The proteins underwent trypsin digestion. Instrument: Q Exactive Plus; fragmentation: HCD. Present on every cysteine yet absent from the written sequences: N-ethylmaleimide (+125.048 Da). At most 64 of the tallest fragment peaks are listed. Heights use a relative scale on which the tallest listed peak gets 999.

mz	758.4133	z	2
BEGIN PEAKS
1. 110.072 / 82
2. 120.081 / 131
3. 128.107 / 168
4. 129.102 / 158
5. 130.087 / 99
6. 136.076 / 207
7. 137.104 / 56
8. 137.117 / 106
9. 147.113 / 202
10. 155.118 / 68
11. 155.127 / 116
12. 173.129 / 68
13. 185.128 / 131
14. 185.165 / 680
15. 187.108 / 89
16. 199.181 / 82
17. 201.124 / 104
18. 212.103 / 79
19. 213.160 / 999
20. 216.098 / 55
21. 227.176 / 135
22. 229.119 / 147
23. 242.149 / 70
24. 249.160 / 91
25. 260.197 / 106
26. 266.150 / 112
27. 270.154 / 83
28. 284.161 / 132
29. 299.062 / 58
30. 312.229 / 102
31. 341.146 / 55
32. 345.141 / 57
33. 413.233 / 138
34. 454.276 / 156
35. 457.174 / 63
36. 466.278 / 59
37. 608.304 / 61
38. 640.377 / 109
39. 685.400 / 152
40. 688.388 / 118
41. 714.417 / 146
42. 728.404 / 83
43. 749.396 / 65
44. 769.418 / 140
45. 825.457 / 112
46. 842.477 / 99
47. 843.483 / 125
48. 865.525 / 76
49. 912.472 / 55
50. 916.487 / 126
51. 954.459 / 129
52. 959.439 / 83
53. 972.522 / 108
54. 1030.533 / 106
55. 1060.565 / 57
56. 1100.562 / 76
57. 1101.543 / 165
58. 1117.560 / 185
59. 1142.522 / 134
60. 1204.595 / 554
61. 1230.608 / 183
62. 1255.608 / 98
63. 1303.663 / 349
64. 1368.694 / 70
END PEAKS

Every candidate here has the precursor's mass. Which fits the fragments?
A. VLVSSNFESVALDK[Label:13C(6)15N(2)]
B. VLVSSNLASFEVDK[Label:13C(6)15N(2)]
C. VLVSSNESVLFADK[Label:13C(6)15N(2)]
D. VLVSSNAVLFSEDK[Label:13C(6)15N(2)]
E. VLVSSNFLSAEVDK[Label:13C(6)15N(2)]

(A)
The b and y ion matches total 12 for A, 9 for B, 9 for C, 9 for D and 10 for E.

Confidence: 99%
What each peak is: 213.16 is b2 | 185.17 is a2 | 1204.60 is y11 | 1303.66 is y12 | 1117.56 is y10 | 454.28 is y4 | 229.12 is internal LD | 769.42 is y7 | 185.13 is internal AL | 120.08 is imm F | 916.49 is y8 | 155.13 is y1 | 640.38 is y6 | 137.12 is y1-H2O | 1030.53 is y9 | 201.12 is internal LD-CO | 312.23 is b3 | 187.11 is internal VS | 270.15 is y2